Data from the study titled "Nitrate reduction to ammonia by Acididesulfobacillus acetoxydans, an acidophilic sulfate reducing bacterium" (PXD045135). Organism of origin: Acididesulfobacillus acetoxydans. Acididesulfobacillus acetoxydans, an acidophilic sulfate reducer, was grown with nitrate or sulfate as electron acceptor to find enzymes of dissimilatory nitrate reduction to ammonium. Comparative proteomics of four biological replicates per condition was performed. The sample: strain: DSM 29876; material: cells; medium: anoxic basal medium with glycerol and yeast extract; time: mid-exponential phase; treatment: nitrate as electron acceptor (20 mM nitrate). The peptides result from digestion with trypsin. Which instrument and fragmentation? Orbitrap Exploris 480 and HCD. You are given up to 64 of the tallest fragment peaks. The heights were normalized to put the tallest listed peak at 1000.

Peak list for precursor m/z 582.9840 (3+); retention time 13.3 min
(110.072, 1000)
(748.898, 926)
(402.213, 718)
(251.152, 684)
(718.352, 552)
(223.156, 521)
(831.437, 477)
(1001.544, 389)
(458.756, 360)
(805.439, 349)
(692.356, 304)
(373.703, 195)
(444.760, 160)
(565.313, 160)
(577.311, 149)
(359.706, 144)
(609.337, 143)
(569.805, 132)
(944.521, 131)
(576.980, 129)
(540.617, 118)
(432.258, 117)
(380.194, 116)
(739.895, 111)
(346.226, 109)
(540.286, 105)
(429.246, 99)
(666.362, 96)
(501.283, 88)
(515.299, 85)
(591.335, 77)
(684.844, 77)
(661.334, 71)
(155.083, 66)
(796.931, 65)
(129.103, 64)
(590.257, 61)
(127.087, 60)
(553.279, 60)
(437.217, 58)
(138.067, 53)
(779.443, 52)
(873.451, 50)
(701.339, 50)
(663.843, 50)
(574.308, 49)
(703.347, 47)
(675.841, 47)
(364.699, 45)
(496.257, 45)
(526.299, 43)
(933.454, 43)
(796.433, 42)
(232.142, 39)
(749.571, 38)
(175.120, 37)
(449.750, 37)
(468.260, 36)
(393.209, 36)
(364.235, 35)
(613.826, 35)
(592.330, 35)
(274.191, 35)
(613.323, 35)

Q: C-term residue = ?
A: That is lysine (K).

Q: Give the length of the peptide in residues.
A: A total of 16 residues.

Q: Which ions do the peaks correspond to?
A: 432.258 = y3+ +REK; 661.334 = y5+ +ND; 718.352 = y6+ +G; 831.437 = y7+ +L; 944.521 = y8+ +L; 1001.544 = y9+ +G; 569.805 = y10++ +H; 613.323 = y11++ +S; 663.843 = y12++ +T; 692.356 = y13++ +G; 748.898 = y14++ +L; 805.439 = y15++ +L; 251.152 = b2+ +HL; 364.235 = b3+ +L; 609.337 = b6+ +GTS; 373.703 = b7++ +H; 402.213 = b8++ +G; 458.756 = b9++ +L; 515.299 = b10++ +L; 129.103 = y1-H2O+; 739.895 = y14-H2O++; 796.433 = y15-H2O++; 796.931 = y15-NH3++; 346.226 = b3-H2O+; 364.699 = b7-H2O++; 393.209 = b8-H2O++; 449.750 = b9-H2O++; 223.156 = a2+; 576.980 = precursor-H2O+++; 577.311 = precursor-NH3+++; 110.072 = immonium H; 613.826 = y11++ iso1

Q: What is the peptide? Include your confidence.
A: HLLGTSHGLLGNDREK
Conf.: 0.99